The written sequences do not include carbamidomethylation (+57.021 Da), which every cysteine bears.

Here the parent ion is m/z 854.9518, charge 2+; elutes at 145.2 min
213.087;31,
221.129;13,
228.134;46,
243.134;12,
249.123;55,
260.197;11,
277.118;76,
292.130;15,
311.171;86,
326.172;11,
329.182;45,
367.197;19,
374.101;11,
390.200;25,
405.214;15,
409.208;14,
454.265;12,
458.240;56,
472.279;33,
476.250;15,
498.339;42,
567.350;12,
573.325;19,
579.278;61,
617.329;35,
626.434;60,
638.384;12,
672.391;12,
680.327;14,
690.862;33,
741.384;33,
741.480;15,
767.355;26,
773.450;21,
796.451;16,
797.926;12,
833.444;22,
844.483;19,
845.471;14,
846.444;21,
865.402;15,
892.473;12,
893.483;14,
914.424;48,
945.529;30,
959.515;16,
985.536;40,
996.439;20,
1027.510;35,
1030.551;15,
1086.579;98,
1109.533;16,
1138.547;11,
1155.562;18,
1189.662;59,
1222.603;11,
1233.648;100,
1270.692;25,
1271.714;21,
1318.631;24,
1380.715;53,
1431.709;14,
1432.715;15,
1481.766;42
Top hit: [Carbamyl]-AITFFTEDDKPLLR
Reliability: confident, 99%
Mods: carbamylation on the N-terminus; Chemical formula: C78H121N19O24; Calculated monoisotopic mass: 1707.8832 Da; Precursor error: +3.4 ppm; Explained intensity: 47%; Protein: Probable ATP-dependent RNA helicase DDX52 (DDX52, Q9Y2R4); Protein positions: 512-525; Species: Homo sapiens; Observed mass: 1707.889 Da; Order not shown by the fragments: E7-D9, P11-R14
Identified fragments:
221.129,internal-TF-CO
228.134,b2+
249.123,internal-TF
311.171,b3-H2O+
329.182,b3+
454.265,internal-DKPL
458.240,b4-H2O+
476.250,b4+
498.339,y4+
617.329,y10++
626.434,y5+
690.862,y11++
741.384,y12++
797.926,y13++
985.536,y8+
1086.579,y9+
1233.648,y10+
1380.715,y11+
1481.766,y12+

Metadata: Sample: Homo sapiens. The enzyme used for digestion was trypsin. Peptide fragmentation: HCD.